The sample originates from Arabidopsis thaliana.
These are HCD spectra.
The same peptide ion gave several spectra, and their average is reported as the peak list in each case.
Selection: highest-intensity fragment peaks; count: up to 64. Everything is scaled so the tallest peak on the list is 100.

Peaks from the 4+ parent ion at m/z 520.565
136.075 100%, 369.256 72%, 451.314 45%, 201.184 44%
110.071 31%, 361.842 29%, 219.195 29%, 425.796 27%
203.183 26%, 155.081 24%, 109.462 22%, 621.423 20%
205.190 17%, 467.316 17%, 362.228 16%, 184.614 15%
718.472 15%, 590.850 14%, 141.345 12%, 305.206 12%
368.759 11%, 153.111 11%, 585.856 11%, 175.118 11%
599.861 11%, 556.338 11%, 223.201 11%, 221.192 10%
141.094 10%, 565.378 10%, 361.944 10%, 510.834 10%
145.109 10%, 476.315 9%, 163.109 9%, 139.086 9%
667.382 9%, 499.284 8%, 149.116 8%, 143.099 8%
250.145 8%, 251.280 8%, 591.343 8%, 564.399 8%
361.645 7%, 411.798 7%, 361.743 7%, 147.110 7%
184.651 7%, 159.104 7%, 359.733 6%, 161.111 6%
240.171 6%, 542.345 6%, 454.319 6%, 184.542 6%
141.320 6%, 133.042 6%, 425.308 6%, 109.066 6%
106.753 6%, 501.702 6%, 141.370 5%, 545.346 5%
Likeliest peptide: (+304.21)-K(+304.21)LTC(+57.02)SYPGIK(+304.21), probability 0.99
PTMs: an iTRAQ 8-plex tag on the N-terminus, an iTRAQ 8-plex tag on K1, carbamidomethylation on C4 and an iTRAQ 8-plex tag on K10; Monoisotopic mass: 2078.2326 Da; Protein match: Phosphoribulokinase, chloroplastic (At1g32060, P25697); Protein positions: 292-301; Organism: Arabidopsis thaliana
Identified fragments: [(136.075, "immonium Y"), (369.256, "b1 2+"), (451.314, "y1"), (425.796, "b2 2+"), (621.423, "y3"), (467.316, "b3-H2O 2+"), (718.472, "y4"), (590.850, "b5-H2O 2+"), (305.206, "intact tag"), (599.861, "b5 2+"), (556.338, "b4 2+"), (476.315, "b3 2+"), (591.343, "b5-NH3 2+"), (564.399, "y2"), (359.733, "y4 2+"), (133.042, "immonium C(cam)")]